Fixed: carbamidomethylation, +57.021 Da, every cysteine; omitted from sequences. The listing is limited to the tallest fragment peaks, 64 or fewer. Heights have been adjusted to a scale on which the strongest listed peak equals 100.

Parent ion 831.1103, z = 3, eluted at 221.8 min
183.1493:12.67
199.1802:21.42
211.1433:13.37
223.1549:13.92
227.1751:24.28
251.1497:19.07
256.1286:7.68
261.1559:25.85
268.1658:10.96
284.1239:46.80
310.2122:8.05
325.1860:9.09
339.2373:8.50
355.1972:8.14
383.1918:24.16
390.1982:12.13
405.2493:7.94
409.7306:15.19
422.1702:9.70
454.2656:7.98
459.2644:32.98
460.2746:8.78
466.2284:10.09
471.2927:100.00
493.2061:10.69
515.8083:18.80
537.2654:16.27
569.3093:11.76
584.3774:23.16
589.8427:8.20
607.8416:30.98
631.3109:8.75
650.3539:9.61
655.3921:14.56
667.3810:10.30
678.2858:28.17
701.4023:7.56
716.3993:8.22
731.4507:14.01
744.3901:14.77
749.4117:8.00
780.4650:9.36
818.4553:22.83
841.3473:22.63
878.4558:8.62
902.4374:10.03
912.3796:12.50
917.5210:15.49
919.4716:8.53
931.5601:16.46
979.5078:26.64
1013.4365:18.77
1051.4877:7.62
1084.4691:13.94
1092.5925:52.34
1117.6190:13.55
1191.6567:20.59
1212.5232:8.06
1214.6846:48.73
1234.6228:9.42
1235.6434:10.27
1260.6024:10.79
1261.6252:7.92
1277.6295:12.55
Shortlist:
  [+43.0058]-ILMEFNKMNLPGEVTFLPLNK (confidence 0.85)
  other (confidence 0.15)
PTMs: carbamylation on the N-terminus
Elemental formula: C114H183N27O31S2
Error: +3.0 ppm
Explained intensity: 39%
Cleavages seen: 8 of 20
Neutral mass: 2490.309 Da
Peaks accounted for:
261.1559 y(2)
268.1658 int. LPG
284.1239 int. PGE
325.1860 int. NLP
383.1918 int. PGEV
454.2656 y(4)-NH3
471.2927 y(4)
584.3774 y(5)
607.8416 y(11) 2+
631.3109 int. PGEVTF
731.4507 y(6)
902.4374 b(7)-NH3
919.4716 b(7)
931.5601 y(8)
1117.6190 y(10)
1214.6846 y(11)
1260.6024 b(10)-NH3
1277.6295 b(10)
Probably co-isolated: HLPPPLYVLFVQATAYGQACDK (3+, m/z 830.10): b(2) 251.1497, y(3) 422.1702, y(4) 493.2061, b(6) 655.3921, y(6) 678.2858, b(7) 818.4553, y(7) 841.3473, b(8) 917.5210, y(9) 1013.4365, y(10) 1084.4691

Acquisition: Sample source (organism): Homo sapiens. Recorded for this sample: strain: LoVo. Enzyme: trypsin. Spectra were acquired by HCD fragmentation.